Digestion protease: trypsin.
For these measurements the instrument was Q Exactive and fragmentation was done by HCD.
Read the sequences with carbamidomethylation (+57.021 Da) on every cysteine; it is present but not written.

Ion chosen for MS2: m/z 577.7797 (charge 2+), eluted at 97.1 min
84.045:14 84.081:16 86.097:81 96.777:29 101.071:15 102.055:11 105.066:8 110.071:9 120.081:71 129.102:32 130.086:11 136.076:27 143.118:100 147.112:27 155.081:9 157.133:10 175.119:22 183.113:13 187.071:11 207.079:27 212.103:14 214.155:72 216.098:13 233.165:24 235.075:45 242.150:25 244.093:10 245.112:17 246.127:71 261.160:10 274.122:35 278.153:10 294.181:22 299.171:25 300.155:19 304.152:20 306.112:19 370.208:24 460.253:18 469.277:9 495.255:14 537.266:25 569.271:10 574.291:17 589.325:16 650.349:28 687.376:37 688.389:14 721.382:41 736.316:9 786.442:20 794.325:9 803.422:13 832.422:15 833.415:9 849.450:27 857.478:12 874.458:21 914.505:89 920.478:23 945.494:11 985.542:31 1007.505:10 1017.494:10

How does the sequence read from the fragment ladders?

Charge 2+ and m/z 577.7797 put the neutral mass of the precursor at 1153.545 Da.

Stepping through the y ions from the C-terminus, beginning from water plus a proton (19.018):
y1 147.112: +128.094 = K
y2 294.181: +147.069 = F
y4 537.266: +243.085 = a gap that fits D + Q, or E + N, or G + W (order open)
y5 650.349: +113.083 = L/I
y6 721.382: +71.033 = A
y7 849.450: +128.068 = Q
y8 920.478: +71.028 = A
y9 1007.505: +87.027 = S
Step from the last y ion to MH+: 147.05 = M(+15.99)

b-ion series, N-terminus onward, starting at 1.007 (a proton):
b2 235.075: +234.068 = a gap that fits M(+15.99) + S (order open)
b3 306.112: +71.037 = A

Together the steps give M[Oxidation]SAQAL{243.085}FK, with each open stretch written as its mass. Leu and Ile weigh the same, so both are written L.

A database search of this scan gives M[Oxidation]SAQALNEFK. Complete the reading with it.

NE accounts for the 243.085 gap (calc. 243.086).
Total: 1153.544 Da calculated, 1153.545 Da from the precursor.

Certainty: 0.99
Interpreted peaks:
mz,ion
86.097,immonium L/I
120.081,immonium F
235.075,b2
721.382,y6
129.102,y1-H2O
650.349,y5
849.450,y7
207.079,a2
147.112,y1
299.171,internal-ALN
537.266,y4
920.478,y8
294.181,y2
306.112,b3
84.081,immonium K-NH3
832.422,y7-NH3
101.071,immonium Q
495.255,y9-H2O++
84.045,immonium E-H2O
130.086,y1-NH3
102.055,immonium E
569.271,parent-NH3++
1007.505,y9